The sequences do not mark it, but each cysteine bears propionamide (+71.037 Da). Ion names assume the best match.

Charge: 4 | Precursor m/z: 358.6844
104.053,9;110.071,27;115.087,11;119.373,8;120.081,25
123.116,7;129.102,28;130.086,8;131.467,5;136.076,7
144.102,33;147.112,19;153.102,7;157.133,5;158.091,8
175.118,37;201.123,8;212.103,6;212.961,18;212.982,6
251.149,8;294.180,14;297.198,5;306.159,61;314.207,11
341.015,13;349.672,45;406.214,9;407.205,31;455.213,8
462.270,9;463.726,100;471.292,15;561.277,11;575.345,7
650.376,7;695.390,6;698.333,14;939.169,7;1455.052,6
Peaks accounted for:
175.12 → y(1)
306.16 → y(2)
407.21 → y(3)
561.28 → b(4)
698.33 → b(5)
349.67 → b(5)²⁺
406.21 → b(6)²⁺
463.73 → b(7)²⁺
158.09 → y(1)-NH3
455.21 → b(7)-NH3²⁺
201.12 → internal VT
251.15 → internal HL
104.05 → Imm-M
110.07 → Imm-H
120.08 → Imm-F
Ranked matches:
1. RQFEHLDVTMR 99%
Mods: none
Elemental formula: C61H98N20O18S
Theoretical neutral mass: 1430.7089 Da
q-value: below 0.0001
From protein: Formimidoyltransferase-cyclodeaminase (FTCD, A0A3Q1MBB6)
Residues: 466-476
Organism: Bos taurus
Order not shown by the fragments: R1-E4

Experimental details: Sample source (organism): Bos taurus. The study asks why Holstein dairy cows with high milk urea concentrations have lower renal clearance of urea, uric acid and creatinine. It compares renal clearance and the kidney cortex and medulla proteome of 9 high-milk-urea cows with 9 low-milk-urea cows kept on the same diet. Sample conditions: strain: German Holstein; material: kidney cortex and medulla; medium: total mixed ration, 15% crude protein. Proteins were subjected to digestion with trypsin. Instrument for these spectra: Q Exactive HF.